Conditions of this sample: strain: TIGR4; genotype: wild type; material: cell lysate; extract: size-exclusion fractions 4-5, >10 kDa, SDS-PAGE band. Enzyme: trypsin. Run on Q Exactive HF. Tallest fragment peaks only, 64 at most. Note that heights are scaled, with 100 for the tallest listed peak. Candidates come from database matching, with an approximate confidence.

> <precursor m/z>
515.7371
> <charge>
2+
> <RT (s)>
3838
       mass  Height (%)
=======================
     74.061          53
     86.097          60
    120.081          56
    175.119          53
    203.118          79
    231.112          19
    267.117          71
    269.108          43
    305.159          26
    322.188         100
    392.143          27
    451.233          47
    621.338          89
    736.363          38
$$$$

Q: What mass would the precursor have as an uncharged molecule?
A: M = (m/z − 1.00728) × 2 = 1029.460 Da.

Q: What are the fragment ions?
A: 86.097 imm L/I, 120.081 imm F, 175.119 y1, 231.112 b2-CH4SO, 267.117 a2, 305.159 y2-NH3, 322.188 y2, 451.233 y3, 621.338 y5, 736.363 y6

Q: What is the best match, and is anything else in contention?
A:
- M[+15.9949]FDGIEFR (confidence 0.99)

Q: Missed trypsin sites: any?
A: No missed sites.

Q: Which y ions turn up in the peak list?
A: y1, y2, y3, y5 and y6.

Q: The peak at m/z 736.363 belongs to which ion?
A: m/z 736.363 corresponds to y6, i.e. the last 6 residues (DGIEFR), charge 1+.

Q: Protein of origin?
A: Ornithine carbamoyltransferase (arcB, Q04I25, Streptococcus pneumoniae), residues 102 to 109.